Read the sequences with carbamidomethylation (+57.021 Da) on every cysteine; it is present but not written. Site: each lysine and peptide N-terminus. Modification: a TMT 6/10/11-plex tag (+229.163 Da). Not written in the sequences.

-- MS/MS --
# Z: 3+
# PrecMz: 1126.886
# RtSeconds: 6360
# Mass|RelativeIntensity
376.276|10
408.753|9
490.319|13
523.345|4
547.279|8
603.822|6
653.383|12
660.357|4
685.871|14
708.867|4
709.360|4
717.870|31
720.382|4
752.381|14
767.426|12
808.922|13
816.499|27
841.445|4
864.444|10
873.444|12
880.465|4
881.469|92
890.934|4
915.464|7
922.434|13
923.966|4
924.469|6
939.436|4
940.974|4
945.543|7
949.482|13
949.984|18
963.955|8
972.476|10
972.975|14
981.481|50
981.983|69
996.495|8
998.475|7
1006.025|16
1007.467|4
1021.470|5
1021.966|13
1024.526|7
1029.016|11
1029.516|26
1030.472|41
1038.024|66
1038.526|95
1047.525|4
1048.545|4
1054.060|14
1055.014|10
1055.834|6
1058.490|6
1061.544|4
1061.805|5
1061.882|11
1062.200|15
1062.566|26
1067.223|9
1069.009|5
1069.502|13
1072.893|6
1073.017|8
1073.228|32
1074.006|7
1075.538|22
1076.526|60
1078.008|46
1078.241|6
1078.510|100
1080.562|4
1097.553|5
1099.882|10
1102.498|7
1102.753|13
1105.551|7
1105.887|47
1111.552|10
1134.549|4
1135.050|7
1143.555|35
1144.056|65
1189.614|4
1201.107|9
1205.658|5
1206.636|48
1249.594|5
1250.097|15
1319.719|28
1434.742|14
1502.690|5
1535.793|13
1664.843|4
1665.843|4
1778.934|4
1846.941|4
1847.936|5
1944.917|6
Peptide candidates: {"NKDEM[Oxidation]LNDS[Phospho]LETDIIPDNNYNK": 0.99}
Modifications: oxidation on M5 and phosphorylation on S9
Formula: C132[13C]12H232N32[15N]3O53PS
Calculated monoisotopic mass: 3377.6307 Da
Bonds covered: 17 of 21
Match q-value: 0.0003
Protein: Uncharacterized protein (PF3D7_0621100, C6KT49)
Protein positions: 1262-1283
Fragment ions: 376.276 [y1+], 408.753 [b3++], 490.319 [y2+], 547.279 [y7++], 603.822 [y8++], 653.383 [y3+], 660.357 [b7++], 708.867 [b8-H2O++], 709.360 [b8-NH3++], 717.870 [b8++], 752.381 [b9-H3PO4++], 767.426 [y4+], 808.922 [b10-H3PO4++], 816.499 [b3+], 864.444 [y5-NH3+], 873.444 [b11-H3PO4++], 880.465 [y13-H2O++], 881.469 [y5+], 922.434 [b11++], 923.966 [b12-H3PO4++], 924.469 [b12-H3PO4++ isotope], 945.543 [b4+], 963.955 [b12-H2O++], 981.481 [b13-H3PO4++], 981.983 [b13-H3PO4++ isotope], 996.495 [y6+], 1021.470 [b13-H2O++], 1021.966 [b13-NH3++], 1030.472 [b13++], 1038.024 [b14-H3PO4++], 1038.526 [b14-H3PO4++ isotope], 1076.526 [y7-NH3+], 1078.008 [b14-H2O++], 1078.510 [b14-H2O++ isotope], 1105.551 [precursor-CH4SO+++], 1134.549 [b15-H2O++], 1135.050 [b15-NH3++], 1143.555 [b15++], 1144.056 [b15++ isotope], 1189.614 [y8-NH3+], 1205.658 [b6+], 1206.636 [y8+], 1249.594 [b17++], 1434.742 [b8+], 1535.793 [y11+], 1664.843 [y12+], 1665.843 [y12+ isotope], 1846.941 [b12-H3PO4+], 1847.936 [b12-H3PO4+ isotope], 1944.917 [b12+]

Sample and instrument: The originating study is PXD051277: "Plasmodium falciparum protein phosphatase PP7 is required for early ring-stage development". The sample was sourced from Plasmodium falciparum 3D7. Sample details: strain: 3D7 DiCre PP7-HA:loxP; material: schizonts (saponin-lysed parasite pellet); medium: RPMI 1640 with Albumax II in human erythrocytes; extract: SMOAC phosphopeptide enrichment, basic reversed-phase fractionation; tmt channels: vehicle (DMSO) vs rapamycin-induced PP7 disruption, 5 each; fraction: fraction 4. Digested with trypsin. Data were collected with CID fragmentation on Orbitrap Eclipse.